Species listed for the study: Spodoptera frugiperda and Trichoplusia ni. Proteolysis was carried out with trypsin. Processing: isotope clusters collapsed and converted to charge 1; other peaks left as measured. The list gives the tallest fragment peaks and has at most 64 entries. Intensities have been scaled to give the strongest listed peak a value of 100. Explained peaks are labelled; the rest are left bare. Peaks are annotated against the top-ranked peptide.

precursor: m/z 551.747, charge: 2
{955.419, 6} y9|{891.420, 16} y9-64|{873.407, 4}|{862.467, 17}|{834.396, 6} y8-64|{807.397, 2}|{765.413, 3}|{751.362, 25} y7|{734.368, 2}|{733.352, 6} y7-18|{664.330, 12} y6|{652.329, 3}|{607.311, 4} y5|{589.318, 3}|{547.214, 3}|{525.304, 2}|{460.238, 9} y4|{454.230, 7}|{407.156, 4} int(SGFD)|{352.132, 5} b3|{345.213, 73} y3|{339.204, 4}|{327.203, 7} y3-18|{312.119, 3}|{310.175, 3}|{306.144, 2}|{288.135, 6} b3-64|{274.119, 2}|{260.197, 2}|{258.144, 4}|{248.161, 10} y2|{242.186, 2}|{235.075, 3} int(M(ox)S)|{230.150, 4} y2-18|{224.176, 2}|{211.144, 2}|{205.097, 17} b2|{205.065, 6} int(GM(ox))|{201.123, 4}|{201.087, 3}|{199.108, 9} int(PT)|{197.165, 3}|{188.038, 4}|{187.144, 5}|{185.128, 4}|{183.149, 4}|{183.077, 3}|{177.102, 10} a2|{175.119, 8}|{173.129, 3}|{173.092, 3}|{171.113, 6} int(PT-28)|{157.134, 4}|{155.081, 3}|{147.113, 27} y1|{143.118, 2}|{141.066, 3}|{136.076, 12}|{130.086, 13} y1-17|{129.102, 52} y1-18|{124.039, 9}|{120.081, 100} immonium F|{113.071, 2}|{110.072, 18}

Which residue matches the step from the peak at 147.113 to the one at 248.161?
Here the gap is 101.048, a match for threonine (T) with its residue mass of 101.048.

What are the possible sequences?
FGM(ox)SGFDPTK
Certainty: high, 99%